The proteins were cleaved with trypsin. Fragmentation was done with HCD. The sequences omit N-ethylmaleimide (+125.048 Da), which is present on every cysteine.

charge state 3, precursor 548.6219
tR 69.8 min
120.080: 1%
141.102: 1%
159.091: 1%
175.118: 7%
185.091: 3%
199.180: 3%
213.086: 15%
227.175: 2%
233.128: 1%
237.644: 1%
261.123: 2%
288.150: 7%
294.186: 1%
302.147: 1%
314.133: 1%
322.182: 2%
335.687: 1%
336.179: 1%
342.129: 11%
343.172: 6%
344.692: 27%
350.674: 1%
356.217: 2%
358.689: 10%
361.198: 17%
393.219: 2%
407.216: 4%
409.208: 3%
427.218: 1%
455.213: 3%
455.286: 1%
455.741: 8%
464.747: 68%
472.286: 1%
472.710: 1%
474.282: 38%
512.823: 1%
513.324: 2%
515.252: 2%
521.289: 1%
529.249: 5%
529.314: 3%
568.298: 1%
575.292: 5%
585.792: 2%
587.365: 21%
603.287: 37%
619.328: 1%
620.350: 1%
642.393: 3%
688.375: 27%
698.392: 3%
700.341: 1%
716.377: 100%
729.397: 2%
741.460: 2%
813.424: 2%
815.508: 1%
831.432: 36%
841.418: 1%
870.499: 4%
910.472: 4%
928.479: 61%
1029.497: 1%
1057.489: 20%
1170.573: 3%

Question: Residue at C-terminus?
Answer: R, arginine.

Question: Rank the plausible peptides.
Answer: GERPYLPDEILWR
Confidence: 0.99

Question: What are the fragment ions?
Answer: 175.118 y1, 361.198 y2, 474.282 y3, 237.644 y3 2+, 587.365 y4, 294.186 y4 2+, 831.432 y6, 928.479 y7, 464.747 y7 2+, 521.289 y8 2+, 729.397 y11 2+, 343.172 b3, 603.287 b5, 302.147 b5 2+, 716.377 b6, 358.689 b6 2+, 813.424 b7, 407.216 b7 2+, 1057.489 b9, 529.249 b9 2+, 1170.573 b10, 585.792 b10 2+, 698.392 y5-H2O, 910.472 y7-H2O, 455.741 y7-H2O 2+, 575.292 a5, 688.375 a6, 1029.497 a9, 185.091 internal PD-CO, 199.180 internal IL-CO, 213.086 internal PD, 227.175 internal IL, 233.128 internal PY-CO, 261.123 internal PY, 342.129 internal PDE, 356.217 internal EIL, 455.213 internal LPDE, 568.298 internal PDEIL, 159.091 W immonium

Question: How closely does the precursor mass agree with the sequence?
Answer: The calculated m/z equals 548.6229; accordingly, the error equals -1.7 ppm.